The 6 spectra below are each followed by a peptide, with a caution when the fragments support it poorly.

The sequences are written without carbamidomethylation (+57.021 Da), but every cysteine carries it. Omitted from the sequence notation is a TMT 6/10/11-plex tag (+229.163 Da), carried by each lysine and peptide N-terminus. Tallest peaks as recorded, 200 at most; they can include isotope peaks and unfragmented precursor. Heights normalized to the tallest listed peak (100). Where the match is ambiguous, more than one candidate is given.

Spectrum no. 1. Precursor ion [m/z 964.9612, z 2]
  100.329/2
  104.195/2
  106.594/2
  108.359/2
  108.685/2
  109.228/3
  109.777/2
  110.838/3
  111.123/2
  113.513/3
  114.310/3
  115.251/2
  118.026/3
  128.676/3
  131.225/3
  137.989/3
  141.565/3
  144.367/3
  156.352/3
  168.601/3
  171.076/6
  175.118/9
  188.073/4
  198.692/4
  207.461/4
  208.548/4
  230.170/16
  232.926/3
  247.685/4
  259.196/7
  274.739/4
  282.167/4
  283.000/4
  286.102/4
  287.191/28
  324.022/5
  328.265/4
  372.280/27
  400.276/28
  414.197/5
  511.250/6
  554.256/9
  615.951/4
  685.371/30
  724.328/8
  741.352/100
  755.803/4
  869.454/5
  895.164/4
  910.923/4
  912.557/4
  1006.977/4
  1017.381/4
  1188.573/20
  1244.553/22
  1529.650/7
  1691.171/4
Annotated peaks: y7 741.35, b5 685.37, b1 287.19, b2 400.28, a2 372.28, y12 1244.55, b10 1188.57, whole tag 230.17, y5-NH3 554.26, y1 175.12, y7-NH3 724.33, a1 259.20, y15 1529.65, internal P[Oxidation]G 171.08, b7 869.45, internal P[Oxidation]GD 286.10
Likeliest peptide: GIP[Oxidation]GDP[Oxidation]AFGDP[Oxidation]GPP[Oxidation]GER - very low

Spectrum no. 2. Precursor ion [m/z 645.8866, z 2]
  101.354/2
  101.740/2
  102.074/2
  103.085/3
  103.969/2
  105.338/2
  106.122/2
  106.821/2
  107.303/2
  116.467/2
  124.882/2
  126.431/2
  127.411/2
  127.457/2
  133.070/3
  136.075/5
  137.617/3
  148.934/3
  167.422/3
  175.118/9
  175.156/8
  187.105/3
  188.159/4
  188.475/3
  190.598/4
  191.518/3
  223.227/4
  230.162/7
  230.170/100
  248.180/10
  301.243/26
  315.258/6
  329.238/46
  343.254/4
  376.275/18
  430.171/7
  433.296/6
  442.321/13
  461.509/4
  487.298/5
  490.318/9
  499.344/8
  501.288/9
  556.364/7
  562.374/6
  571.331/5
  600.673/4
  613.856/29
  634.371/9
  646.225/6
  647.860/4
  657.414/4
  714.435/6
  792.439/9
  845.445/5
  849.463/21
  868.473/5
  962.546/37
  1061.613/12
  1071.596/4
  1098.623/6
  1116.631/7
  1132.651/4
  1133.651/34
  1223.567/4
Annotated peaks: whole tag 230.17, b1 329.24, y9 962.55, a1 301.24, y8 849.46, y1 376.28, b2 442.32, y7 792.44, y5 634.37, y3 490.32, b3 499.34, b4 556.36, y2 433.30, b6 714.44, b5 657.41
Likeliest peptide: VLGGTGSGGK - fairly high
Calculated mass: 1289.7709 Da
Cleavages seen: 9 of 9
Protein match: Zinc finger SWIM domain-containing protein 8 (Zswim8, Q3UHH1)
Taxon: Mus musculus

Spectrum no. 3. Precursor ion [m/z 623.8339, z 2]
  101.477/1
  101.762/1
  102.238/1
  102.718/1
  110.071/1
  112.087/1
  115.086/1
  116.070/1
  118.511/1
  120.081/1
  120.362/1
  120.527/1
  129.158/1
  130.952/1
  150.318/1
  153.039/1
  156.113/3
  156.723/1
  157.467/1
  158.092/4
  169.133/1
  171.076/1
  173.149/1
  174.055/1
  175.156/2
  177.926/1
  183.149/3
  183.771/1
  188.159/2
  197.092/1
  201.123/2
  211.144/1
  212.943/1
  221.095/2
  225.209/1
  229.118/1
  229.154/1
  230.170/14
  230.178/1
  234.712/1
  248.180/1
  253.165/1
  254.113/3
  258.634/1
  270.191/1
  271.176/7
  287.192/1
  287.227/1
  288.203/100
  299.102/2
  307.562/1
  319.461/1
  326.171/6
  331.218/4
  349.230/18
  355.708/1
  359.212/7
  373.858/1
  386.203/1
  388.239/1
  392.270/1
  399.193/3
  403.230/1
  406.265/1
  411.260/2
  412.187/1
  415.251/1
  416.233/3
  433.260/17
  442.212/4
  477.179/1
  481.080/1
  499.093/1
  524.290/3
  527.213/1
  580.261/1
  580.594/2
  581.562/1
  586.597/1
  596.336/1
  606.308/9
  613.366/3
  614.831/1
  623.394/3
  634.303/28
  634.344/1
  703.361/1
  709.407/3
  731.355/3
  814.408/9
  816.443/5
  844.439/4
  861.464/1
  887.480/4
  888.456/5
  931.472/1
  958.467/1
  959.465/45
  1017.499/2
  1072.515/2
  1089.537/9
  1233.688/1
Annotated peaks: y2 288.20, b6 959.47, b3 634.30, whole tag 230.17, y6-NH3 814.41, a3 606.31, b1 359.21, y2-NH3 271.18, internal PLD 326.17, y7 888.46, a5 816.44, a1 331.22, y1-NH3 158.09, b5 844.44, b2 416.23, b4 731.36, y5 613.37, internal PL-CO 183.15, internal LD-CO 201.12, a6 931.47, y3 403.23, y3-NH3 386.20, internal PL 211.14, parent-H2O²⁺ 614.83, imm(R-NH3) 112.09, a4 703.36, y5-NH3 596.34, y2-H2O 270.19, a2 388.24, internal LD 229.12
Likeliest peptide: EGW[Dioxidation]PLDIR - fairly high
Calculated mass: 1245.6556 Da
Cleavages seen: 6 of 7
Protein match: Aconitate hydratase, mitochondrial (Aco2, Q99KI0)
Taxon: Mus musculus

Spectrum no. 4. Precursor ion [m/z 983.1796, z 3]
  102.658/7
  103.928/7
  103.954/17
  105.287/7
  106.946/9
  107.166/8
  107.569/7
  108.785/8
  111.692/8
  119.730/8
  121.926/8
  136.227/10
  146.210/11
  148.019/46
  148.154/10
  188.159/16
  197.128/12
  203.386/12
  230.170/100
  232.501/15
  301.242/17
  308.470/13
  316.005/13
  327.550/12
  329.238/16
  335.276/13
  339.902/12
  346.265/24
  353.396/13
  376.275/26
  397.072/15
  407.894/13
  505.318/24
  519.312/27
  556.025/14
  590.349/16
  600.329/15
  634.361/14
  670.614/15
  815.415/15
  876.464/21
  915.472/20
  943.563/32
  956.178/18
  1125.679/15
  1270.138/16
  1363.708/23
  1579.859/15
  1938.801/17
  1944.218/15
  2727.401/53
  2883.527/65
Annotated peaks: whole tag 230.17, y6 943.56, b2 519.31, y1 376.28, y2 505.32, a1 301.24, b1 329.24, b3 590.35, b11²⁺ 815.42, y3 634.36
Likeliest peptide: VW[Trp->Kynurenin]AHYEERPVEEVM[Oxidation]PVLEEK - low

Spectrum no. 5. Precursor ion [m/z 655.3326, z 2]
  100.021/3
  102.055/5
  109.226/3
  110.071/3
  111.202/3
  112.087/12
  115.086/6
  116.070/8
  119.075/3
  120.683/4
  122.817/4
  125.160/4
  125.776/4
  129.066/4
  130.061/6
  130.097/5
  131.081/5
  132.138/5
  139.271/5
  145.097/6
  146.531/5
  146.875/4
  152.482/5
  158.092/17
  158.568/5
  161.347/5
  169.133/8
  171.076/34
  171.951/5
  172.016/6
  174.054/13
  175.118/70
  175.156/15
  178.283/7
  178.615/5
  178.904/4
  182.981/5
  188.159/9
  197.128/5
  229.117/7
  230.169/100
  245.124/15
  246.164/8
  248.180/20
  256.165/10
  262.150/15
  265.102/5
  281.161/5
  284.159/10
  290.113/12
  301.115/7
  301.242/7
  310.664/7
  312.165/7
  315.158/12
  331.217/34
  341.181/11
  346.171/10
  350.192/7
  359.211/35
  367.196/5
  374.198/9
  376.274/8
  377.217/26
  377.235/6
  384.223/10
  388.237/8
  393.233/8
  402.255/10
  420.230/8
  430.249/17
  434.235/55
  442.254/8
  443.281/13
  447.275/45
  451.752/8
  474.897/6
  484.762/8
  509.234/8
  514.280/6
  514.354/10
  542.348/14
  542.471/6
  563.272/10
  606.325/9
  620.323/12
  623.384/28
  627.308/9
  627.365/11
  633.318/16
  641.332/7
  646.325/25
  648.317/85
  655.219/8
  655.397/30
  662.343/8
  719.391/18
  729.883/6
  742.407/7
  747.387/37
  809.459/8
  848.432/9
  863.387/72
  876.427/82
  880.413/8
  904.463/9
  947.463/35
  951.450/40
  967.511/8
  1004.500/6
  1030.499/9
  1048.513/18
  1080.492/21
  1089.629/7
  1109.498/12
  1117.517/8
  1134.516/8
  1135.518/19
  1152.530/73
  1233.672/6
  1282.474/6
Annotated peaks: whole tag 230.17, b3 648.32, b5 876.43, y7-NH3 863.39, y1 175.12, y4 434.24, y8 951.45, b4 747.39, b1 359.21, b6 947.46, a1 331.22, parent-H2O²⁺ 646.33, a4 719.39, b7 1048.51, y1-NH3 158.09, b2 430.25, y2 262.15, y2-NH3 245.12, imm(R-NH3) 112.09, a3 620.32, internal AW[Dioxidation] 290.11, a2 402.26, y3-NH3 346.17, y5 563.27, a5 848.43, b7-H2O 1030.50, y7 880.41, y6 662.34, internal VE 229.12, imm(E) 102.06
Likeliest peptide: EAW[Dioxidation]VEATSR - fairly high
Calculated mass: 1308.6513 Da
Cleavages seen: 8 of 8
Protein match: DNA topoisomerase 3-beta-1 (Top3b, Q9Z321)
Taxon: Mus musculus

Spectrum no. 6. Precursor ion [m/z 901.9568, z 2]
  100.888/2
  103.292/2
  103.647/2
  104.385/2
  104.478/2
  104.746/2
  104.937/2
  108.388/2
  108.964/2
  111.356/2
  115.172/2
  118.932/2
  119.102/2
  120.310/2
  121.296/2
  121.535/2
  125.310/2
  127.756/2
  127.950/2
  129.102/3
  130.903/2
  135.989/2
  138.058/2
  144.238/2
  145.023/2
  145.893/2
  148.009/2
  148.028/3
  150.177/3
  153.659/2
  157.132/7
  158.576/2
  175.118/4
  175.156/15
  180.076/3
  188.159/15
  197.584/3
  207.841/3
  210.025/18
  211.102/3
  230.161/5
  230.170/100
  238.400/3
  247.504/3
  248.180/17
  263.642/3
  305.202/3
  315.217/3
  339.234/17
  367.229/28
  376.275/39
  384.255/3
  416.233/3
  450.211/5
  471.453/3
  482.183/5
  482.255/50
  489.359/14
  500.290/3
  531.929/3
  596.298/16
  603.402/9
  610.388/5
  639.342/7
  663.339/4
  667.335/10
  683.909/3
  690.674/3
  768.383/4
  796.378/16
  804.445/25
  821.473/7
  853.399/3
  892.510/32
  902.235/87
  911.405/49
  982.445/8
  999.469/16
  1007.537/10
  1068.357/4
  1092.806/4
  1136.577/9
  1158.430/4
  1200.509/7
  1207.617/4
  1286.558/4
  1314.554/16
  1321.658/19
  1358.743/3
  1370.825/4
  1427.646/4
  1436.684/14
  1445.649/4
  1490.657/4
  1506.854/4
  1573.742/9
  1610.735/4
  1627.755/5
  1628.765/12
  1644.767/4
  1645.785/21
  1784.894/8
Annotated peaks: whole tag 230.17, b2 482.26, b6 911.41, y1 376.28, y5 892.51, b1 367.23, y4-NH3 804.45, y9 1321.66, a1 339.23, b3 596.30, b9 1314.55, b5 796.38, y2 489.36, y10 1436.68, b4 667.34, y6 1007.54, y7 1136.58, y3 603.40, b7 982.45, y4 821.47, a4 639.34, b8 1200.51, b10 1427.65, a9 1286.56, y8 1207.62, a5 768.38
Likeliest peptide: HDNAEDAW[Dioxidation]NLK - fairly high
Calculated mass: 1801.9001 Da
Cleavages seen: 10 of 10
Protein match: Leucine-rich PPR motif-containing protein, mitochondrial (Lrpprc, Q6PB66)
Taxon: Mus musculus

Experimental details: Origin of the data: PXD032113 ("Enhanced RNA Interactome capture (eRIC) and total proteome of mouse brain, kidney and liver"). Species sampled: Mus musculus. Proteins were cut into peptides with trypsin. For these measurements the instrument was Orbitrap Fusion Lumos.